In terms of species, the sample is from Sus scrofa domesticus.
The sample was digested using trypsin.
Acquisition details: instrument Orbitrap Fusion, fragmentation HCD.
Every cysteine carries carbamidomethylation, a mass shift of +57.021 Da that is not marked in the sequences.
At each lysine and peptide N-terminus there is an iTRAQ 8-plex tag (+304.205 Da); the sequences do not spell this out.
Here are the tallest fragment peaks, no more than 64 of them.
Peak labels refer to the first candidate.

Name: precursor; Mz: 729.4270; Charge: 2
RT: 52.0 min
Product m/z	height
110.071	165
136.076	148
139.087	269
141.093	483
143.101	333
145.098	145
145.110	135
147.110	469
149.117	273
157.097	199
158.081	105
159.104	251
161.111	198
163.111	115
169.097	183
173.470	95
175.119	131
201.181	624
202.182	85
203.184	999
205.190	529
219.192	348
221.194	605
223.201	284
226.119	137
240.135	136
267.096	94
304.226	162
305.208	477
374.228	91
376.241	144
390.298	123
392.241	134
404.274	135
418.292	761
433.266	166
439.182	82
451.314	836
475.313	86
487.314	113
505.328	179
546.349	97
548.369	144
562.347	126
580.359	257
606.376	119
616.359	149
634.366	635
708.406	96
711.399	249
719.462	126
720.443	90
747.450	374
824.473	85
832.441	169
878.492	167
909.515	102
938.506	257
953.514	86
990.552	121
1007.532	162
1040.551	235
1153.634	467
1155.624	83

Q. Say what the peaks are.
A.
305.208: intact tag
390.298: a1
418.292: b1
451.314: y1
487.314: b2-H2O
505.328: b2
562.347: y2-H2O
580.359: y2
606.376: a3
616.359: b3-H2O
634.366: b3
711.399: y3
747.450: b4
824.473: y4
878.492: b5
953.514: y5
1007.532: b6
1040.551: y6

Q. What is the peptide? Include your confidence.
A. LSEIMEK, very high, 99%

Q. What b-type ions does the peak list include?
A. b1, b2, b3, b4, b5 and b6.

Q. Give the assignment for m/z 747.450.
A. m/z 747.450: b4, the first 4 residues (LSEI), charge 1+.